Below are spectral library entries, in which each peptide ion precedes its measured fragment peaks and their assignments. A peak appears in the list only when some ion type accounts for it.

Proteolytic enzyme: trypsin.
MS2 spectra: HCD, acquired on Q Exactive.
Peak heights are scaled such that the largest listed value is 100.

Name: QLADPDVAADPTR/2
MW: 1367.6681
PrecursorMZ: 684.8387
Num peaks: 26
101.071 9 a1
159.076 11 internal AD-CO
175.118 26 y1
187.071 10 internal AD
213.086 15 internal DP
214.154 44 a2
224.138 10 b2-H2O
225.122 12 b2-NH3
242.149 34 b2
296.159 13 b3-NH3
313.187 17 b3
373.218 64 y3
410.201 34 b4-H2O
411.186 15 b4-NH3
428.210 10 b4
471.236 29 y9 2+
488.243 10 y4
559.281 13 y5
630.318 35 y6
675.832 63 precursor-H2O 2+
729.384 23 y7
844.415 8 y8
941.464 100 y9
978.446 10 b10-H2O
1056.491 23 y10
1127.526 35 y11
P(correct): 99%

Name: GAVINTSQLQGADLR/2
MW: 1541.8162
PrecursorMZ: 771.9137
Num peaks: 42
129.066 4 b2
175.118 12 y1
185.164 5 internal VI-CO
200.138 5 a3
213.159 4 internal VI
216.097 8 internal NT
228.133 100 b3
288.201 48 y2
313.222 13 a4
329.181 5 internal INT
341.217 13 b4
403.229 11 y3
438.232 4 b5-NH3
455.262 3 b5
474.265 5 y4
531.286 41 y5
535.785 3 y10-H2O 2+
538.297 3 b6-H2O
539.280 6 b6-NH3
556.310 4 b6
592.803 4 y11-H2O 2+
593.294 4 y11-NH3 2+
641.337 4 y6-H2O
642.319 6 y6-NH3
643.343 3 b7
649.342 9 y12-H2O 2+
649.840 10 y12-NH3 2+
658.352 5 y12 2+
659.343 34 y6
753.388 4 b8-H2O
883.466 3 y8-NH3
884.475 5 b9
900.485 21 y8
970.500 4 y9-NH3
987.516 49 y9
1070.549 4 y10-H2O
1088.564 43 y10
1184.595 10 y11-H2O
1185.583 17 y11-NH3
1202.606 78 y11
1298.668 4 y12-NH3
1315.694 15 y12
P(correct): 99%